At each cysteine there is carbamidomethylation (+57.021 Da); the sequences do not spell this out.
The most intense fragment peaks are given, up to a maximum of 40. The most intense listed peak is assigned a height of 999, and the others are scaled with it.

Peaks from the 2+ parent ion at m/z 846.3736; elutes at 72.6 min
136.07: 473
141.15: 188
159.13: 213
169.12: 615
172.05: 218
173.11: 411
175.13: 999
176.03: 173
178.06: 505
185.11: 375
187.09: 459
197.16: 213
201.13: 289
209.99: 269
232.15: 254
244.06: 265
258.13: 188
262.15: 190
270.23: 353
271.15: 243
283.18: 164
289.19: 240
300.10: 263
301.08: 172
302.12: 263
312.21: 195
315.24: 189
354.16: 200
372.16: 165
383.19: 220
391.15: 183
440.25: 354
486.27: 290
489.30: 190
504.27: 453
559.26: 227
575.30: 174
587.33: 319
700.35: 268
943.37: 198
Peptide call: ADDSDPVGGEFLAEGGGV (secure, 99%)
Formula: C71H106N18O30
Share of listed intensity explained: 40%
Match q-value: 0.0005
Measured neutral mass: 1690.733 Da
Termini: one end was not made by the enzyme
Order not fixed by the main ion series: A1-D2, S4-D5, P6-V7, G8-E10, F11-L12, A13-E14, G17-V18
Fragment matches:
175.13 → y2
169.12 → b2-H2O
187.09 → b2
504.27 → b5
486.27 → b5-H2O
700.35 → b7
302.12 → b3
232.15 → y3
289.19 → y4
159.13 → a2
943.37 → b10
489.30 → y6
372.16 → b4-NH3

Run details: Digest: trypsin. Dissociation method: HCD. Fragment masses are of low resolution, good to about 0.5 m/z.